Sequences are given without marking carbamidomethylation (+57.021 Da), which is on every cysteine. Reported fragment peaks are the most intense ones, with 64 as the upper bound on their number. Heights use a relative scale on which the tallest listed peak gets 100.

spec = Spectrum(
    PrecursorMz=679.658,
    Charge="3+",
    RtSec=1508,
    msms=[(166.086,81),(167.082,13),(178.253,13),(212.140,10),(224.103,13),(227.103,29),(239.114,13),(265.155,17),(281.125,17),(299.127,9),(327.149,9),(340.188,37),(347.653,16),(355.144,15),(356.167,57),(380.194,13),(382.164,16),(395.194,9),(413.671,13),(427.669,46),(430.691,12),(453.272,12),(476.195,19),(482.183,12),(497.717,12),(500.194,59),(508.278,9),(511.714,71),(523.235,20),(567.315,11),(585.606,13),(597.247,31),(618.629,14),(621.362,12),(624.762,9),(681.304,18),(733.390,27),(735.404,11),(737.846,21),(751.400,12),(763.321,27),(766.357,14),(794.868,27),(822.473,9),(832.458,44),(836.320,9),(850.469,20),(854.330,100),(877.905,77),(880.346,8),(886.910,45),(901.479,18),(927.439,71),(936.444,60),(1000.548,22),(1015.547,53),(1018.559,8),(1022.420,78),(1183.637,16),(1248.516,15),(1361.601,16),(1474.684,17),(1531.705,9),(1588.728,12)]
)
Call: THTCPPCPAPELLGGPSVF
Confidence: high, 99%
Mods: only the fixed ones
Elemental formula: C90H137N23O27S2
Bonds covered: 14 of 18
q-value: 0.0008
Measured neutral mass: 2035.952 Da
Peptide ends: one end was not made by the enzyme
Residues whose order the peaks leave open: T1-H2, T3-C4, P10-E11, P16-S17
Labelled peaks: 166.09: y1 | 227.10: int(PE) | 239.11: b2 | 265.16: y2 | 299.13: b5++ | 340.19: int(PEL) | 347.65: b6++ | 355.14: int(CPP) | 395.19: int(PAPE) | 427.67: b7++ | 453.27: int(PELL) | 476.20: b8++ | 482.18: b4-H2O | 500.19: b4 | 508.28: int(PAPEL) | 511.71: b9++ | 523.24: int(PPCPA) | 567.32: int(PELLGG) | 597.25: b5 | 621.36: int(PAPELL) | 624.76: b11++ | 681.30: b12++ | 737.85: b13++ | 766.36: b14++ | 794.87: b15++ | 836.32: b7-H2O | 854.33: b7 | 877.91: b17-H2O++ | 886.91: b17++ | 927.44: b18-H2O++ | 936.44: b18++ | 1015.55: y10 | 1022.42: b9 | 1183.64: y12 | 1248.52: b11 | 1361.60: b12 | 1474.68: b13 | 1531.71: b14 | 1588.73: b15

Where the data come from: The sample was prepared from Homo sapiens. The proteins were cleaved with trypsin. Recorded with HCD fragmentation (instrument: Orbitrap Fusion Lumos).